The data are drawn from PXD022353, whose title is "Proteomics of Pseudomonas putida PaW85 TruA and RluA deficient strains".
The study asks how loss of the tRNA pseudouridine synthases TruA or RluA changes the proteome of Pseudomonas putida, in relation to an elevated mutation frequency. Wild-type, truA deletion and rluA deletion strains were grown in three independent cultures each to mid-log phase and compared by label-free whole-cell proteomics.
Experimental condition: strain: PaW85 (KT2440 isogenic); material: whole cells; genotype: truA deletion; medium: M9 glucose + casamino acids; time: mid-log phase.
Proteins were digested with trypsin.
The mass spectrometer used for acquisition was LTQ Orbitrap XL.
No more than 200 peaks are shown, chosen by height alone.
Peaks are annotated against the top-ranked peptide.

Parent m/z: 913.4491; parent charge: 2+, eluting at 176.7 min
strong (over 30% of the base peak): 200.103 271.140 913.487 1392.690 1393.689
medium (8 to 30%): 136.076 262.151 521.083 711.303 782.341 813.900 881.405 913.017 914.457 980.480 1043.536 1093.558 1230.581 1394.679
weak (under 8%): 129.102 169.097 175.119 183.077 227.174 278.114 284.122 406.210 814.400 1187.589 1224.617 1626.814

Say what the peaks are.
175.119 = y1 | 262.151 = y2 | 711.303 = y6 | 782.341 = y7 | 881.405 = y8 | 980.480 = y9 | 1093.558 = y10 | 1224.617 = y11 | 1392.690 = y13 | 813.900 = y15(2+) | 200.103 = b2 | 271.140 = b3 | 183.077 = b2-NH3 | 169.097 = internal PA | 278.114 = internal YN | 136.076 = Y immonium | 814.400 = y15(2+) M+1 | 1393.689 = y13 M+1

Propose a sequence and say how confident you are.
AQAYPAMLVVAGYNDSR 0.99

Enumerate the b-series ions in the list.
b2 and b3.